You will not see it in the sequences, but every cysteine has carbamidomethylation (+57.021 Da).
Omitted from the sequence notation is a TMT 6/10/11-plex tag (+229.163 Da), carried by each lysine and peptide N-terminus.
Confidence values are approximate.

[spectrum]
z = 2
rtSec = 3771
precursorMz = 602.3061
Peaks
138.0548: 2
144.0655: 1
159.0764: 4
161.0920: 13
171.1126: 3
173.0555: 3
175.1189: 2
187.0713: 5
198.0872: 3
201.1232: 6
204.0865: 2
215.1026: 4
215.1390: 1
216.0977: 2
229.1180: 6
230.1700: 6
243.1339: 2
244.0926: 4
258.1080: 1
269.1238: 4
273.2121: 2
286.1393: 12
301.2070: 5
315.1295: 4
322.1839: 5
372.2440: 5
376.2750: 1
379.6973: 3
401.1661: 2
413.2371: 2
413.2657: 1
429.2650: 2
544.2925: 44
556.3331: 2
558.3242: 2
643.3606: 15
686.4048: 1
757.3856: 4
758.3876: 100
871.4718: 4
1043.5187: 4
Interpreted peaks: 159.08 int. DA-CO, 161.09 y2+, 171.11 int. IG, 173.06 int. GD, 187.07 int. DA, 201.12 int. DI-CO, 215.10 int. DV, 229.12 int. DI, 230.17 tag ion, 244.09 int. AGD, 258.11 y3-H2O+, 273.21 a1+, 286.14 int. DIG, 301.21 b1+, 315.13 y4-H2O+, 372.24 b2+, 401.17 int. DIGD, 429.27 b3+, 544.29 b4+, 643.36 b5+, 758.39 b6+, 871.47 b7+, 1043.52 b9+
Sequence: AAGDVDIGDAA
Assignment confidence: 0.99
Runners-up: n/a
Modifications: only the fixed ones | Molecular formula: C47[13C]4H83N12[15N]O20 | Bond coverage: 8 of 10 | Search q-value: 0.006 | Protein match: Tumor-associated calcium signal transducer 2 (TACSTD2, P09758) | Organism: Homo sapiens | Precursor neutral mass: 1202.598 Da | Peptide ends: one end was not made by the enzyme | Residues whose order the peaks leave open: G8-D9

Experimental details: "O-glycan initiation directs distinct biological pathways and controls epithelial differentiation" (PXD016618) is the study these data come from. Sample species: Homo sapiens. The enzyme used for digestion was trypsin.